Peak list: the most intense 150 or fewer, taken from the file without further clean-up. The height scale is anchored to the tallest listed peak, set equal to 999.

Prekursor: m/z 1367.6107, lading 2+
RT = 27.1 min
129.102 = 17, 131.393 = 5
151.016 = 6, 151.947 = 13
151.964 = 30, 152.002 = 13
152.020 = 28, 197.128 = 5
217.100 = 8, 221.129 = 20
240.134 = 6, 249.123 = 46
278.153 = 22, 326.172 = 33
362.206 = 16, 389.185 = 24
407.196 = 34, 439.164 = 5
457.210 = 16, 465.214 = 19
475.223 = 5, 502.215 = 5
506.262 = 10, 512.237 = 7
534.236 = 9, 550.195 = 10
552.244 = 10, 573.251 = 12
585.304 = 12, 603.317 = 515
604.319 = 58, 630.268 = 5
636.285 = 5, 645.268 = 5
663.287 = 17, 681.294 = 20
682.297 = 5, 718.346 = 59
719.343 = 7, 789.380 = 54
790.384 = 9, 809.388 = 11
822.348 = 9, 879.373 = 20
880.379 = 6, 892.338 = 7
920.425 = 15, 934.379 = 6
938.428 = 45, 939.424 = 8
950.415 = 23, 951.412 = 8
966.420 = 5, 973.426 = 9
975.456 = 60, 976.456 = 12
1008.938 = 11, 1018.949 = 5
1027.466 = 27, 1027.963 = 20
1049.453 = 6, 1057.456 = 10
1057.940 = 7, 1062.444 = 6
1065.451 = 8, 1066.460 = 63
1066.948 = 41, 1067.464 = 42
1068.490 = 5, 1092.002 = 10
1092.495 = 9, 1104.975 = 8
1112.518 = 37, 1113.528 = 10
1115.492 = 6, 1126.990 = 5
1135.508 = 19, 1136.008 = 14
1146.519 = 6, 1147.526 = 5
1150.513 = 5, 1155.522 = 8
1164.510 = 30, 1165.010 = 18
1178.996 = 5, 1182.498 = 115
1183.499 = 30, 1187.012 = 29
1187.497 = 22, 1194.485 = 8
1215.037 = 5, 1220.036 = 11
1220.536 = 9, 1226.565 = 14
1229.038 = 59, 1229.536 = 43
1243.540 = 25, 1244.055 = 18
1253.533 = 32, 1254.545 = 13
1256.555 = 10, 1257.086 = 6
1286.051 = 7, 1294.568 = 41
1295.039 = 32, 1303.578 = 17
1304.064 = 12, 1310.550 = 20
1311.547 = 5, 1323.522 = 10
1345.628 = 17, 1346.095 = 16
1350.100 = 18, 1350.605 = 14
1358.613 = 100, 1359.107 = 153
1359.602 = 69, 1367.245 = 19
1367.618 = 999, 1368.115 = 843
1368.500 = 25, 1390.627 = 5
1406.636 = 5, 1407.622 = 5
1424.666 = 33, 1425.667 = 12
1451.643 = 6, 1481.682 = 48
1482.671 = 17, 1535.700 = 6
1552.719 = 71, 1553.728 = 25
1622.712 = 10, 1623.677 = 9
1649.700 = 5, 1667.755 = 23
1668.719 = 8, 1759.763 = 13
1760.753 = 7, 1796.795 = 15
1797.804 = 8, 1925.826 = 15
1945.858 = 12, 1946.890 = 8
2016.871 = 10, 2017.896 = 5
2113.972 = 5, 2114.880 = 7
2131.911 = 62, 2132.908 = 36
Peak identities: 278.153 y2, 407.196 y3, 506.262 y4, 603.317 y5, 718.346 y6, 789.380 y7, 975.456 y8, 1112.518 y9, 1226.565 y10, 1424.666 y12, 1481.682 y13, 1552.719 y14, 1667.755 y15, 1796.795 y16, 1925.826 y17, 1027.466 y18^2, 1092.002 y19^2, 1135.508 y20^2, 1187.012 y21^2, 1243.540 y22^2, 249.123 b2, 362.206 b3, 465.214 b4, 552.244 b5, 681.294 b6, 809.388 b7, 938.428 b8, 1182.498 b10, 1253.533 b11, 1310.550 b12, 1407.622 b13, 1622.712 b15, 1759.763 b16, 1945.858 b17, 973.426 b17^2, 2016.871 b18, 1008.938 b18^2, 2131.911 b19, 1066.460 b19^2, 1164.510 b21^2, 1229.038 b22^2, 1294.568 b23^2, 129.102 y1-H2O, 389.185 y3-H2O, 585.304 y5-H2O, 1406.636 y12-H2O, 1535.700 y14-NH3, 1018.949 y18-NH3^2, 1126.990 y20-NH3^2, 534.236 b5-H2O, 663.287 b6-H2O, 920.425 b8-H2O, 1049.453 b9-H2O, 2114.880 b19-NH3, 1057.456 b19-H2O^2, 1057.940 b19-NH3^2, 1155.522 b21-H2O^2, 1220.036 b22-H2O^2, 1286.051 b23-NH3^2, 221.129 a2, 1358.613 precursor-H2O^2, 197.128 PV internal, 217.100 IC internal, 326.172 PVE internal, 457.210 PVEM internal, 502.215 KEED internal, 636.285 PTNHW internal, 604.319 y5 13C, 682.297 b6 13C, 719.343 y6 13C, 790.384 y7 13C, 939.424 b8 13C, 976.456 y8 13C, 1027.963 y18^2 13C, 1092.495 y19^2 13C, 1113.528 y9 13C, 1136.008 y20^2 13C, 1165.010 b21^2 13C, 1183.499 b10 13C, 1220.536 b22-H2O^2 13C, 1229.536 b22^2 13C, 1254.545 b11 13C, 1311.547 b12 13C, 1359.107 precursor-H2O^2 13C, 1359.602 precursor-H2O^2 13C2, 1425.667 y12 13C, 1553.728 y14 13C, 1760.753 b16 13C, 1797.804 y16 13C, 2132.908 b19 13C
Possible sequences:
1) TFICSEKEEDAGPTNHWADPVEMK [confident]
Mods: none; Molecular formula: C118H176N30O41S2; Precursor error: +0.7 ppm; Share of listed intensity explained: 52%; Bond coverage: 22 of 23; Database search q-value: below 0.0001; Protein: Phosphoenolpyruvate carboxykinase [GTP] (pckG, B2URF0); Location: 75-98; Taxon: Akkermansia muciniphila; Observed mass: 2733.207 Da; Order taken from the database: T1-F2

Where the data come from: Sample species: Akkermansia muciniphila ATCC BAA-835. The sample: strain: MucT (ATCC BAA-835); material: cells; medium: basal medium; treatment: vehicle control; time: 12 h. Proteins were cut into peptides with trypsin. Acquisition details: instrument Orbitrap Exploris 480, fragmentation HCD.